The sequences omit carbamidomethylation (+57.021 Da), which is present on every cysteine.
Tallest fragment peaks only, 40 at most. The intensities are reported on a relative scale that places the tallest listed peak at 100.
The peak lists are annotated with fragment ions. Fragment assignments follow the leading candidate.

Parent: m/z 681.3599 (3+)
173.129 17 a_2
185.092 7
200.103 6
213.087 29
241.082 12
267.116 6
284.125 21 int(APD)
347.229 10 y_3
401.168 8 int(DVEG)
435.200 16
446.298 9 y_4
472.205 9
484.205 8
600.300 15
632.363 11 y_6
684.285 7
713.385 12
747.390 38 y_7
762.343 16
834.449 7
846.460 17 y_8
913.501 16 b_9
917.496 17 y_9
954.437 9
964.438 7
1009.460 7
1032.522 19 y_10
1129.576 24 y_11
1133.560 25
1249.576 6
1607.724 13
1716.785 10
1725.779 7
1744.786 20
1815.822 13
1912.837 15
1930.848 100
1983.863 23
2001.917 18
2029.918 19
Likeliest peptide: TVIKDVEGAPDAVDADVTVK, probability 90%
Elemental formula: C88H148N22O33; Error: -0.0 ppm; Explained intensity: 32%; Bonds covered: 8 of 19; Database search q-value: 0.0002; Protein: Mitochondrial import inner membrane translocase subunit Tim21 (CELE_F32A11.1, O62198); Precursor neutral mass: 2041.058 Da; Cleavage: one end was not made by the enzyme

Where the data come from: The sample was prepared from Caenorhabditis elegans. Sample details: strain: syp-4::ha(ie29); gfp::cosa-1(meIs8); genotype: HA-tagged SYP-4, GFP-tagged COSA-1; material: meiotic nuclei from germline; time: young adult (48 hours after L1); medium: peptone-enriched nematode growth medium with E. coli OP50; treatment: bait: anti-HA antibody (SYP-4::HA); extract: anti-HA immunoprecipitation, in-gel digestion. Digested with chymotrypsin.